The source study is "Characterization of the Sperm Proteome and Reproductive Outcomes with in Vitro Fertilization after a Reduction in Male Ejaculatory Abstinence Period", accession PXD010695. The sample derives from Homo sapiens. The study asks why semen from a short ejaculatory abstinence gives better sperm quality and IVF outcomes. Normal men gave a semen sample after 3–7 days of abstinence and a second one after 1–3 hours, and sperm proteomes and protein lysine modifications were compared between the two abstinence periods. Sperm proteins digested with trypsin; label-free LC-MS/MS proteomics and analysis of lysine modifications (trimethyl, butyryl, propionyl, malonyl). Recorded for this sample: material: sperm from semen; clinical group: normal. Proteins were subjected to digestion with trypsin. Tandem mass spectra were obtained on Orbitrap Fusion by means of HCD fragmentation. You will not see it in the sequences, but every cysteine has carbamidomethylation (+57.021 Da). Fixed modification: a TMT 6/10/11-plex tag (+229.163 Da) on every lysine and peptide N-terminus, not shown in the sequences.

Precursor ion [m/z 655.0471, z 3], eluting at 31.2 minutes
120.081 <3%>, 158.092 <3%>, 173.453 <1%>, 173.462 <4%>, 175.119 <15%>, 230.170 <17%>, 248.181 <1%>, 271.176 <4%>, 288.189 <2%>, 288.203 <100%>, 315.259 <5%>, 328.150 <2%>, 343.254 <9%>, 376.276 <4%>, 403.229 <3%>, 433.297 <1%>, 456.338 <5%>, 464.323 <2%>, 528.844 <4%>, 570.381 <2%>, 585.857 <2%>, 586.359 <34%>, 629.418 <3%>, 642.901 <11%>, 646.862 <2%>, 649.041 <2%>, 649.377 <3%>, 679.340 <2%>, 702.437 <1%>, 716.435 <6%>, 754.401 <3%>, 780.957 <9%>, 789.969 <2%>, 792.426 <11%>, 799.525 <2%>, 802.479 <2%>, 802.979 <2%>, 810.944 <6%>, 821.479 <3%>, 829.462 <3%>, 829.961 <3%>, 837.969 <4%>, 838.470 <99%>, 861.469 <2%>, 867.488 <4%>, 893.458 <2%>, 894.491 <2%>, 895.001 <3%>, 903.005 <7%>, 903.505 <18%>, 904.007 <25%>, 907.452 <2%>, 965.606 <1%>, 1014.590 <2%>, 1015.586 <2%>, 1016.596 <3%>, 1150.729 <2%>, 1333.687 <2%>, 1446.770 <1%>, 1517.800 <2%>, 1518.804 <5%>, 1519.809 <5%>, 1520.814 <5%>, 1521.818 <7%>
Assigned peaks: 175.12 -> y1, 288.20 -> y2, 403.23 -> y3, 679.34 -> y5, 792.43 -> y6, 907.45 -> y7, 754.40 -> y10^2+, 810.94 -> y11^2+, 343.25 -> b1, 456.34 -> b2, 570.38 -> b3, 464.32 -> b4^2+, 528.84 -> b5^2+, 586.36 -> b6^2+, 642.90 -> b7^2+, 716.44 -> b8^2+, 780.96 -> b9^2+, 838.47 -> b10^2+, 158.09 -> y1-NH3, 271.18 -> y2-NH3, 829.46 -> b10-H2O^2+, 829.96 -> b10-NH3^2+, 315.26 -> a1, 649.04 -> precursor-H2O^3+, 649.38 -> precursor-NH3^3+, 120.08 -> F immonium, 230.17 -> tag ion
Sequence: LINKEDIFEDLR
Certainty: 99%
Modifications: only the fixed ones | Formula: C83[13C]8H149N19[15N]2O26 | Theoretical neutral mass: 1962.1192 Da | Taxon: Homo sapiens | Measured neutral mass: 1962.119 Da